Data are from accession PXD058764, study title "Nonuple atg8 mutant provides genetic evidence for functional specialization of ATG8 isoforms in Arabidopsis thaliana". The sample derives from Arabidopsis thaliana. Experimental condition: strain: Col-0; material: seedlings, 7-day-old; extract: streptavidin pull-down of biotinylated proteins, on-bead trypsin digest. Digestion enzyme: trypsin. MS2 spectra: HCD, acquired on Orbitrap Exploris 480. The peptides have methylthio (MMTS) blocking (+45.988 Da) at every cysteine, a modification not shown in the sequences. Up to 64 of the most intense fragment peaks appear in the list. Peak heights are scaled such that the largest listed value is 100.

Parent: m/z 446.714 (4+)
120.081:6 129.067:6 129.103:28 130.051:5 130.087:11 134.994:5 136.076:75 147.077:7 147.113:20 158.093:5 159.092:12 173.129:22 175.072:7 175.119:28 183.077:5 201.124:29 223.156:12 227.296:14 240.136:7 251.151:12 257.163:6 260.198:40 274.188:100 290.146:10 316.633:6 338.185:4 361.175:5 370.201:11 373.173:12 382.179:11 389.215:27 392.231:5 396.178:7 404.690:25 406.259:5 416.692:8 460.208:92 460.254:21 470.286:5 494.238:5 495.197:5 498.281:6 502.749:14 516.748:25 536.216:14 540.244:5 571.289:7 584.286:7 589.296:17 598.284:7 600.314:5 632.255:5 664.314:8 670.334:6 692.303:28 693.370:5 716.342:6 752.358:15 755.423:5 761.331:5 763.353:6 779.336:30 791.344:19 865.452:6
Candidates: {"SSLHDGGHQIYEADVR": "near certain, 99%"}
Matched intensity: 57%
Backbone bonds with an ion: 10 of 15
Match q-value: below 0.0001
Observed mass: 1782.827 Da
Order not fixed by the main ion series: L3-D5, G6-H8
Fragment matches: 136.076 [Imm-Y] | 147.077 [a2] | 158.093 [y1-NH3] | 173.129 [int. SL-CO] | 175.072 [b2] | 175.119 [y1] | 201.124 [int. SL] | 223.156 [int. LH-CO] | 251.151 [int. LH] | 257.163 [y2-NH3] | 274.188 [y2] | 338.185 [int. SLH] | 389.215 [y3] | 396.178 [b8++] | 460.208 [b9++] | 460.254 [y4] | 516.748 [b10++] | 540.244 [b5] | 571.289 [y5-H2O] | 589.296 [y5] | 598.284 [b11++] | 752.358 [y6] | 763.353 [a8] | 791.344 [b8] | 865.452 [y7]